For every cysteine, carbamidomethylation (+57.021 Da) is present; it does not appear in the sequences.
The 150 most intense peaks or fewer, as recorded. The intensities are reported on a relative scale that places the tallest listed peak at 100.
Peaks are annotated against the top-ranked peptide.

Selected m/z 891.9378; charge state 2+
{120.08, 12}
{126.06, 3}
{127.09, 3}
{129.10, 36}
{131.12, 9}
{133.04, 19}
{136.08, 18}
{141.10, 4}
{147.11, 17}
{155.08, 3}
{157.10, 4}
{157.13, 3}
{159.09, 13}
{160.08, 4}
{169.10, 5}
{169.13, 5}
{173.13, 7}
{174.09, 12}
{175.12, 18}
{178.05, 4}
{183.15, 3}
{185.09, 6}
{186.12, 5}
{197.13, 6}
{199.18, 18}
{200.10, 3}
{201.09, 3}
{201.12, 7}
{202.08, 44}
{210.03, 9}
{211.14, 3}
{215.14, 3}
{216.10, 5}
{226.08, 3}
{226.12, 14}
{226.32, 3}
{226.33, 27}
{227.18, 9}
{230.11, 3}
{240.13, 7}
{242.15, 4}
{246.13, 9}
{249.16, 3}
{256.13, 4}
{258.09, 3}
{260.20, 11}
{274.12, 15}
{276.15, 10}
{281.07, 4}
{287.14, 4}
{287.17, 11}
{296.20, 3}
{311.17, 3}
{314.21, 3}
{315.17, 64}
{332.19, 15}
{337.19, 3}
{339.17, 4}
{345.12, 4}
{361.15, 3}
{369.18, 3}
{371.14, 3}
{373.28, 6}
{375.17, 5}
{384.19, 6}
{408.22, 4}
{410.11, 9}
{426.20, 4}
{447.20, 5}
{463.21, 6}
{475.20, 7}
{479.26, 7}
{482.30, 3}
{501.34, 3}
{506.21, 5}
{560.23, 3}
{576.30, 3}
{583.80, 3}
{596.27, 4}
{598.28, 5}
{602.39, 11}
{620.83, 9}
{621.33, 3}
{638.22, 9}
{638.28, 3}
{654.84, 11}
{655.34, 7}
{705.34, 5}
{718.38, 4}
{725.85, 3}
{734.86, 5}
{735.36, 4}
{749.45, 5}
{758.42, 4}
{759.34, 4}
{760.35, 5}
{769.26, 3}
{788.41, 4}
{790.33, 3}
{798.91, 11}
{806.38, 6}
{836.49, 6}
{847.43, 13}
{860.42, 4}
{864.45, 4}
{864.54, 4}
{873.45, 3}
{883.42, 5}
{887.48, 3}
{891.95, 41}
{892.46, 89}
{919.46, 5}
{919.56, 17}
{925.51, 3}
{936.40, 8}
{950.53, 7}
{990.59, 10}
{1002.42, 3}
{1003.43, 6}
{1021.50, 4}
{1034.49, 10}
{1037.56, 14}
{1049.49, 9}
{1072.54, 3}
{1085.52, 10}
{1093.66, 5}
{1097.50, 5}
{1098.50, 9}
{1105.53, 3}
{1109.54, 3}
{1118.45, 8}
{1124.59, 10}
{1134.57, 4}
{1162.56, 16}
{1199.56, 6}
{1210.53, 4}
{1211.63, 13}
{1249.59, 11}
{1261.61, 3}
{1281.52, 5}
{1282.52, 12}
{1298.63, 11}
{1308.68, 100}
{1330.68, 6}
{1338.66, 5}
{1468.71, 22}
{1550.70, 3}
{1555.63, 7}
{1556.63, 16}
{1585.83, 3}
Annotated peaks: y1 +K at 147.11, y2 +L at 260.20, y3 +L at 373.28, y4 +Q at 501.34, y5 +T at 602.39, y6 +F at 749.45, y7 +S at 836.49, y8 +N at 950.53, y9 +S at 1037.56, y10 +S at 1124.59, y11 +S at 1211.63, y12 +P at 1308.68, y12++ at 654.84, y13 +C at 1468.71, y13++ at 734.86, b2 +NS at 202.08, b3 +L at 315.17, b4 +C at 475.20, y1-H2O at 129.10, y13-H2O++ at 725.85, a2 at 174.09, a3 at 287.17, a4 at 447.20, parent-NH3++ at 883.42, internal CPS at 345.12, internal SLC at 361.15, internal PSSSNS at 560.23, immonium F at 120.08, immonium C(cam) at 133.04, y12++ isotope at 655.34, y13++ isotope at 735.36
Best match: NSLCPSSSNSFTQLLK - 0.99
Modifications: only the fixed ones | Elemental formula: C75H123N21O27S | Calculated mass: 1781.8618 Da | Precursor mass error: -0.4 ppm | Explained intensity: 36% | Order not shown by the fragments: N1-S2

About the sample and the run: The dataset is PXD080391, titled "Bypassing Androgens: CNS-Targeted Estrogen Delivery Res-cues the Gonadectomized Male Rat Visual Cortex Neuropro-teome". Sample from Rattus norvegicus. Conditions of this sample: strain: Brown Norway; material: visual cortex. Digestion protease: trypsin. MS used: Orbitrap Exploris 480.